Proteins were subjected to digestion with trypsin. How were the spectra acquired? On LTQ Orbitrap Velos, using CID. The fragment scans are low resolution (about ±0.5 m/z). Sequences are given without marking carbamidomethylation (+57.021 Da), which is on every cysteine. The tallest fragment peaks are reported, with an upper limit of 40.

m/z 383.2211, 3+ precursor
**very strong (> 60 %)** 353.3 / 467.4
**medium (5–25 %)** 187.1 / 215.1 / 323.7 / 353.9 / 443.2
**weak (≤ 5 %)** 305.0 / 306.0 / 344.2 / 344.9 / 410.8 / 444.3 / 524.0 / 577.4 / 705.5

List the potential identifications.
TLLDPGRFTK
ID confidence: very strong, 99%

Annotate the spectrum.
187.1  a2
215.1  b2
305.0  y5²⁺
353.3  y6²⁺
410.8  y7²⁺
443.2  b4
444.3  b4+i
467.4  y8²⁺
524.0  y9²⁺
705.5  y6

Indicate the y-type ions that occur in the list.
y5, y6, y7, y8 and y9.

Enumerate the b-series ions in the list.
b2 and b4.